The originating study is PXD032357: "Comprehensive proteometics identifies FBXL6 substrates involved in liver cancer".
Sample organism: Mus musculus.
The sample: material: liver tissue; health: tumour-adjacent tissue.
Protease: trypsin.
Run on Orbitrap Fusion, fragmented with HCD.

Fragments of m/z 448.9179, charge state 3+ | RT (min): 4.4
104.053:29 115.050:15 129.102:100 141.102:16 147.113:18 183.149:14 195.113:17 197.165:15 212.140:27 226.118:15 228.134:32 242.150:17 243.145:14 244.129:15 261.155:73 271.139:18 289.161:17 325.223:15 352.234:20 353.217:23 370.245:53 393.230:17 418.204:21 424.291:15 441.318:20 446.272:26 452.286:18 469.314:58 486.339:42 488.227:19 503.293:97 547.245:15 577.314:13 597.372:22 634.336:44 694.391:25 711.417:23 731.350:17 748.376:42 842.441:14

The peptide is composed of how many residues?
Its length is 10 residues.

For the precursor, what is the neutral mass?
By the relation M = (m/z − 1.00728) × 3, M is 1343.732 Da.

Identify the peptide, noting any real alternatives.
KIQVQNMK[GG]NK (99%)

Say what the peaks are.
104.053 = imm. M, 129.102 = y1-18, 147.113 = y1, 228.134 = internal QV, 242.150 = internal IQ, 243.145 = y2-18, 244.129 = y2-17, 261.155 = y2, 352.234 = b3-18, 353.217 = b3-17, 370.245 = b3, 441.318 = a4, 452.286 = b4-17, 469.314 = b4, 488.227 = internal NMK[GG], 503.293 = y3, 597.372 = b5, 634.336 = y4, 694.391 = b6-17, 711.417 = b6, 731.350 = y5-17, 748.376 = y5

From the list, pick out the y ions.
y1, y2, y3, y4 and y5.